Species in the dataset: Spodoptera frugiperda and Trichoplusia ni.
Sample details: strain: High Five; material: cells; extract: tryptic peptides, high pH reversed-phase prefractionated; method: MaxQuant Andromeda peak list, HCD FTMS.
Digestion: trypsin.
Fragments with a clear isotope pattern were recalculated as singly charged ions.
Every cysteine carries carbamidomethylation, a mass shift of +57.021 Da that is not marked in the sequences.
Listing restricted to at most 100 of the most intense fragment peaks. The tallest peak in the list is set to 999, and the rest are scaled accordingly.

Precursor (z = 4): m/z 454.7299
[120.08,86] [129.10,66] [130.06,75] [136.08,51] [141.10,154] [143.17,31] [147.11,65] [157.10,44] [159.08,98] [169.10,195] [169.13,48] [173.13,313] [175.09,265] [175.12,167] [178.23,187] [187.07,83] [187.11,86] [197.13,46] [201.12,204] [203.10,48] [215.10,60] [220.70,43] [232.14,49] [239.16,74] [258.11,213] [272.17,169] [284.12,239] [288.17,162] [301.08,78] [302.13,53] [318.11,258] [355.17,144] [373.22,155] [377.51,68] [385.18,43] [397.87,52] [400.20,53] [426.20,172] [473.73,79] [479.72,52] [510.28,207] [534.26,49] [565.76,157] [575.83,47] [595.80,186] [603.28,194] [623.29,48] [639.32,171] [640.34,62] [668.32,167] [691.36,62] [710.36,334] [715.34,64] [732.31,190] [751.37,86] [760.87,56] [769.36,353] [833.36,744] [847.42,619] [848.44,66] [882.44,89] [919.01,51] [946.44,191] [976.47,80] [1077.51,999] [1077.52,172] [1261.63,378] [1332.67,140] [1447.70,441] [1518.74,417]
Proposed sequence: LSPADAALTEHAEHTPR
How sure: confident
Modified residues: none
Chemical formula: C77H122N24O27
Precursor error: -0.3 ppm
Bonds covered: 15 of 16
From protein: AP-3 complex subunit delta (LOC113493523, A0A7E5VGD4)
Position in protein: 585-601
Species: Trichoplusia ni
Observed mass: 1814.890 Da
Residues the ladder does not order: L1-S2
Assignments: 1077.51 y_9, 847.42 y_7, 1447.70 y_13, 1518.74 y_14, 1261.63 y_11, 710.36 y_6, 173.13 a_2, 284.12 int PAD, 258.11 int ADA, 510.28 y_4, 201.12 b_2, 169.10 int PA, 595.80 y_10 2+, 426.20 int PADAA, 639.32 y_5, 272.17 y_2, 175.12 y_1, 373.22 y_3, 141.10 int PA-CO, 1332.67 y_12, 159.08 int AD-CO, 187.07 int AD, 976.47 y_8, 715.34 y_13-H2O 2+, 479.72 y_8-H2O 2+